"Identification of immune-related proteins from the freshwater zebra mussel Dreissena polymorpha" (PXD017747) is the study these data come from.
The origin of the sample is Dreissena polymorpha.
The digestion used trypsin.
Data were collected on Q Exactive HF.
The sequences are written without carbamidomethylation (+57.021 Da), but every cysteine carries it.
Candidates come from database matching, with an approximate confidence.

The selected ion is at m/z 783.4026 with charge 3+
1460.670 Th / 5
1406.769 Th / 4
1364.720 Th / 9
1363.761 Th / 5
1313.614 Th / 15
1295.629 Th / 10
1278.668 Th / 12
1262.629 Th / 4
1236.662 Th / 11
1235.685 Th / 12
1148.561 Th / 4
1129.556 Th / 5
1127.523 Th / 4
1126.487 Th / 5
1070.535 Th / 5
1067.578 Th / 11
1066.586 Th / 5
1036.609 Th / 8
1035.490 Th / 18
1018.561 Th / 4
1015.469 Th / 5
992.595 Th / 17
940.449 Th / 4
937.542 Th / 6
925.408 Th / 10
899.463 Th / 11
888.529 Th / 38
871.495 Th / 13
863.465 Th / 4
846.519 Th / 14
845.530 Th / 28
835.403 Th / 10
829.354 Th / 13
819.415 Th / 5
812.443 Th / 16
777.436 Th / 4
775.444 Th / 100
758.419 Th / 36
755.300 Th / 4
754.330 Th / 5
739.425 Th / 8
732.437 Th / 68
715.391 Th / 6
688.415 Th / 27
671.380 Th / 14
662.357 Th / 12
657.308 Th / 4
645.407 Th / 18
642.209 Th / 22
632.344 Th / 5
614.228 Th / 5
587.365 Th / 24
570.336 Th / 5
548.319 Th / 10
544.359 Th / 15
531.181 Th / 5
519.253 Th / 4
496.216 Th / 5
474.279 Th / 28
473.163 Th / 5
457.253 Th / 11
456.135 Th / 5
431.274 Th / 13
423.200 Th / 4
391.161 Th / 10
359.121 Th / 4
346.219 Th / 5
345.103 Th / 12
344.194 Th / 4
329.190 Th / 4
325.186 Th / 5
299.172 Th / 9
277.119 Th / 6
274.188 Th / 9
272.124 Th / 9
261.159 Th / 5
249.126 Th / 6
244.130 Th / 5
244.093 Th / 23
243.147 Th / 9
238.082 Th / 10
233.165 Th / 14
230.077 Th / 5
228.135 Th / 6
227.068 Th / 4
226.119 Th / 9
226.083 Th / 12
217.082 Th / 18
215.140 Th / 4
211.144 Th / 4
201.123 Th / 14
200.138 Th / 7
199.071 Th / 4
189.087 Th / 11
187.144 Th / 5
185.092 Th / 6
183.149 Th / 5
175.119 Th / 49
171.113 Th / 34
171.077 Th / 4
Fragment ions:
171.077: int ST-H2O
171.113: b2+
175.119: y1+
187.144: int TI-CO
189.087: int ST
200.138: int VQ-CO
201.123: int IS
215.140: int TI
228.135: int VQ
230.077: int DN
233.165: int FI-CO
243.147: int KN
244.093: int QD
249.126: int EF-CO
261.159: int FI
277.119: int EF
299.172: b3+
329.190: y2-NH3+
345.103: int DDN
346.219: y2+
359.121: int QDD
391.161: int NEF
457.253: y3-NH3+
473.163: int QDDN
474.279: y3+
519.253: int KNEF
531.181: int DDNW
570.336: y4-NH3+
587.365: y4+
657.308: b11++
671.380: y5-NH3+
688.415: y5+
758.419: y6-NH3+
775.444: y6+
829.354: b7+
871.495: y7-NH3+
888.529: y7+
925.408: b8-NH3+
1018.561: y8-NH3+
1070.535: b9+
1278.668: y10+
1313.614: b11+
1406.769: y11+
1460.670: b12+
Possible identities:
#1 AVQDDNWLKNEFISTIQK[Carbamyl]R: 90%
Mods: carbamylation on K18
Molecular formula: C103H162N30O33
Calculated mass: 2347.1921 Da
Precursor mass error: -2.6 ppm
Matched intensity: 54%
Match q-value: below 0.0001
Neutral mass: 2347.186 Da